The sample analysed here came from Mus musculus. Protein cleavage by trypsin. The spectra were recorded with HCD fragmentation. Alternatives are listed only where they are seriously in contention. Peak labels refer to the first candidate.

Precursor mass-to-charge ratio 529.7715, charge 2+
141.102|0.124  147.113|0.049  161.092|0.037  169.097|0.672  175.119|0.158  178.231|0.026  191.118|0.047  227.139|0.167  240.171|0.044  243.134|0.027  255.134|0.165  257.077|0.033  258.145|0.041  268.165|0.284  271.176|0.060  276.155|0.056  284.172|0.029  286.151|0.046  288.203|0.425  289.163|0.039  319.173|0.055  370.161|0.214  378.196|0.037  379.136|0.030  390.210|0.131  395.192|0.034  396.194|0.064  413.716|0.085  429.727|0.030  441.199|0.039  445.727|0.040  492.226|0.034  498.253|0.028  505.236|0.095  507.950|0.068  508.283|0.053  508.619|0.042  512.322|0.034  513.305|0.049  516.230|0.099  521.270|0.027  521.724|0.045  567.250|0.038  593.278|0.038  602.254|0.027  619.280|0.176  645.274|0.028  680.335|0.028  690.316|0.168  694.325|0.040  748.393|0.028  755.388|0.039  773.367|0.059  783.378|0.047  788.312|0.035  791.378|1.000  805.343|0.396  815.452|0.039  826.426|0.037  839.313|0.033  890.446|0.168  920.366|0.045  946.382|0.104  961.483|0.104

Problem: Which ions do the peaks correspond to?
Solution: 147.113 = y1; 276.155 = y2; 492.226 = y4; 593.278 = y5; 694.325 = y6; 791.378 = y7; 396.194 = y7++; 890.446 = y8; 445.727 = y8++; 961.483 = y9; 169.097 = b2; 268.165 = b3; 258.145 = y2-H2O; 773.367 = y7-H2O; 141.102 = a2; 240.171 = a3; 516.230 = internal-PTTTD; 645.274 = internal-PTTTDE

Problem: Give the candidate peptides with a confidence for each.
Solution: PAVPTTTDEK
Assignment confidence: 0.99

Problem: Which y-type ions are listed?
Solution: y1, y2, y4, y5, y6, y7, y8 and y9.

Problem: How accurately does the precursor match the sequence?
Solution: Error in ppm: -0.7 (calculated m/z 529.7719).

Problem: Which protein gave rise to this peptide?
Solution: AF4/FMR2 family member 4 (Aff4, Q9ESC8), residues 80 to 89.